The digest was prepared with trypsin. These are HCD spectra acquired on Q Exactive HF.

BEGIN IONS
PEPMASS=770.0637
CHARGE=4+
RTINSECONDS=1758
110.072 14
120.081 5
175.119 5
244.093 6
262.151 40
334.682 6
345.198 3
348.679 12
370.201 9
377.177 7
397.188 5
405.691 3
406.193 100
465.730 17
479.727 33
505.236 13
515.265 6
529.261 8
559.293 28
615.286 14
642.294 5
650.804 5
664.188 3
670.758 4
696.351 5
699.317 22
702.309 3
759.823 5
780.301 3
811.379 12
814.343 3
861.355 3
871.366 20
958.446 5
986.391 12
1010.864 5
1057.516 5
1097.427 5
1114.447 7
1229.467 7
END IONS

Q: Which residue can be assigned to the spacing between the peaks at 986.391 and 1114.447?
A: With a residue mass of 128.059, glutamine (Q) matches the gap of 128.056.

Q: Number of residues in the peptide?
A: The peptide is 26 residues long.

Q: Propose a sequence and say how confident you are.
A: (tmt)-DVDHDFVGDACDSDQDQDGDGHQDSR (0.99)

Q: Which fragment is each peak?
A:
imm(H)	110.072
imm(F)	120.081
y1	175.119
int. DQ	244.093
y2	262.151
b1	345.198
b4(2+)	348.679
y3	377.177
b5-H2O(2+)	397.188
b5(2+)	406.193
b6(2+)	479.727
y4	505.236
b7(2+)	529.261
b3	559.293
b9(2+)	615.286
y5	642.294
b10(2+)	650.804
y12-NH3(2+)	670.758
b4	696.351
y6	699.317
b11(2+)	702.309
b12(2+)	759.823
y14(2+)	780.301
b5	811.379
y7	814.343
y8	871.366
b6	958.446
y9	986.391
y19(2+)	1010.864
b7	1057.516
y10-NH3	1097.427
y10	1114.447
y11	1229.467

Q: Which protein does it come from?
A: Cartilage oligomeric matrix protein (Comp, Q9R0G6), residues 418 to 443 (other genes whose proteins hold it: 1).

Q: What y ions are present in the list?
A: y1, y2, y3, y4, y5, y6, y7, y8, y9, y10, y11, y14 and y19.

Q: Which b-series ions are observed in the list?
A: b1, b3, b4, b5, b6, b7, b9, b10, b11 and b12.

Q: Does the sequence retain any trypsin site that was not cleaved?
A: It has none.